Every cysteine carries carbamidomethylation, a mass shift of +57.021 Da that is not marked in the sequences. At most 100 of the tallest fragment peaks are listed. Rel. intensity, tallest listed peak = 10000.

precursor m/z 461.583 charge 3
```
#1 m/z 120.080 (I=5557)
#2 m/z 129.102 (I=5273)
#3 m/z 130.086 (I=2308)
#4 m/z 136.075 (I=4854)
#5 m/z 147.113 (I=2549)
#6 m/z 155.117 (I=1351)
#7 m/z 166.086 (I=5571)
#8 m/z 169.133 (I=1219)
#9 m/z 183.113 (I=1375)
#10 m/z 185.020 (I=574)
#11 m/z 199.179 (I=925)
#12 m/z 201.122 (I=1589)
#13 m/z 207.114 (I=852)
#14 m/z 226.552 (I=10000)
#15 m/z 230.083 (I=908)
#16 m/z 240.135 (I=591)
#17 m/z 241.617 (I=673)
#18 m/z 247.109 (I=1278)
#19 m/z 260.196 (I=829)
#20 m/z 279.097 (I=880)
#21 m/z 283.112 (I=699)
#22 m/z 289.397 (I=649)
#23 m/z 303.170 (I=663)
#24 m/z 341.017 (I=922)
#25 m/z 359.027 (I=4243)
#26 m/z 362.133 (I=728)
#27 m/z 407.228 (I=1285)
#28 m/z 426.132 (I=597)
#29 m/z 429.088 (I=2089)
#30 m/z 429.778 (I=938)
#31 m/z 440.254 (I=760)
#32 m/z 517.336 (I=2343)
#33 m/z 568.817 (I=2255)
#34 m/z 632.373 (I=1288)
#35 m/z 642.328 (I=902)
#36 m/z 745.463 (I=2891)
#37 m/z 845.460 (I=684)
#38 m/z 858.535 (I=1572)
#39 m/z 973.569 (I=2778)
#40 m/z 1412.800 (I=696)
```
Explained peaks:
129.102 y1-H2O
130.086 y1-NH3
136.075 immonium Y
147.113 y1
183.113 b2-CH4SO
247.109 b2
426.132 int. M[+15.9949]YD
429.778 y7 2+
517.336 y4
568.817 y9 2+
632.373 y5
642.328 y10 2+
745.463 y6
858.535 y7
973.569 y8
Suggested sequence: VM[+15.9949]YDILDRITK [0.99]
PTMs: oxidation on M2
Molecular formula: C61H103N15O19S
Monoisotopic mass: 1381.7275 Da
Bonds covered: 8 of 10
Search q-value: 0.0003
Protein match: NADH:ubiquinone oxidoreductase, NADH-binding (51 kD) subunit (Ferpe_1118, H9UCH6)
Residues: 469-479
Order not fixed by the main ion series: R8-T10

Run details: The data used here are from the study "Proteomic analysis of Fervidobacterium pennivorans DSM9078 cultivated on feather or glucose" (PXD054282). Sample origin: Fervidobacterium pennivorans DSM 9078. Sample conditions: strain: DSM 9078; genome: CP003260. The protease used was trypsin. Which instrument? Orbitrap Exploris 480.